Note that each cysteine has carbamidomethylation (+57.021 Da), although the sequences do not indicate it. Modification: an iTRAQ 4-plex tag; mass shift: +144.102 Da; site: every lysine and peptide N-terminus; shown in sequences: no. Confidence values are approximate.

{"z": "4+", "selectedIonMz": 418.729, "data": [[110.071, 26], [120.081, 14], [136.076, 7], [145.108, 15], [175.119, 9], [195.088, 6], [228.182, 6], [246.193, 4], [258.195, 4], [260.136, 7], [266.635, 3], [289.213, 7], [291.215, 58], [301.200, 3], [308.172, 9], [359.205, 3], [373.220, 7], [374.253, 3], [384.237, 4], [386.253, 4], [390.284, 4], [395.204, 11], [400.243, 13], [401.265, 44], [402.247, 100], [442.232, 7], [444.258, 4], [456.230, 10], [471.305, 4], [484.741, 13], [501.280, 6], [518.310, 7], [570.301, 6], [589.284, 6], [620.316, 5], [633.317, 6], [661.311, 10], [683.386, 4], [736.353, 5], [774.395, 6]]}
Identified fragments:
mz,ion
110.071,imm. H
145.108,cleaved tag
260.136,b1
291.215,y1
308.172,int. IHG
373.220,b2
390.284,y2
395.204,int. HGLS
444.258,b3
456.230,b7²⁺
484.741,b8²⁺
501.280,b4
633.317,a5
661.311,b5
774.395,b6
Likeliest peptide: DLAGCIHGLSNVK
Probability: 90%
Calculated monoisotopic mass: 1670.9018 Da
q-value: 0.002
From protein: Isocitrate dehydrogenase [NADP], mitochondrial (Idh2, P54071)
Protein positions: 414-426
Taxon: Mus musculus
Neutral mass: 1670.887 Da

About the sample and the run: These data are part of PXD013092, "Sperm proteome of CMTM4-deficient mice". The sample analysed here came from Mus musculus. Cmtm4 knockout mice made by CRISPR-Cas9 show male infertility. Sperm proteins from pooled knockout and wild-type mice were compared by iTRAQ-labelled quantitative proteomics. Sample details: material: sperm; itraq mix: Cmtm4 knockout and wild type. Enzyme: trypsin. Instrument used: Q Exactive.